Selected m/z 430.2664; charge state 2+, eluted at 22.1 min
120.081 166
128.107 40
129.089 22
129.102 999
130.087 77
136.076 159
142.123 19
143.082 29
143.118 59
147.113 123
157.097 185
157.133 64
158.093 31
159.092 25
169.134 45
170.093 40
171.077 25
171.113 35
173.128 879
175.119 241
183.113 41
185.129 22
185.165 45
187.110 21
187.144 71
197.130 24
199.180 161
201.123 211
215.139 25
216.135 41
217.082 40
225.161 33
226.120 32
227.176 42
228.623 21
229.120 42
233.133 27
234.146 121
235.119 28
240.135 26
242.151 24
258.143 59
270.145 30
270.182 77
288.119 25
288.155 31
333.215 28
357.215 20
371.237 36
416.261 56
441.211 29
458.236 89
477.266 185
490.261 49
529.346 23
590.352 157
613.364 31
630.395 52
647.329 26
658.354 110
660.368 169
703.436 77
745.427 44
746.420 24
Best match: GVLLGSVSK
Estimated confidence: confident
Matched intensity: 38%
Cleavages seen: 6 of 8
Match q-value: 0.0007
Measured neutral mass: 858.518 Da
Order not shown by the fragments: G1-V2, G5-S6
Assigned peaks: 129.102 a2, 130.087 y1-NH3, 147.113 y1, 157.097 b2, 216.135 y2-H2O, 234.146 y2, 240.135 int. LGS-H2O, 258.143 int. LGS, 270.182 b3, 333.215 y3, 357.215 int. LGSV, 477.266 y5, 590.352 y6, 703.436 y7

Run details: The digesting enzyme was trypsin. The spectra come from Q Exactive HF, and fragmentation was by HCD.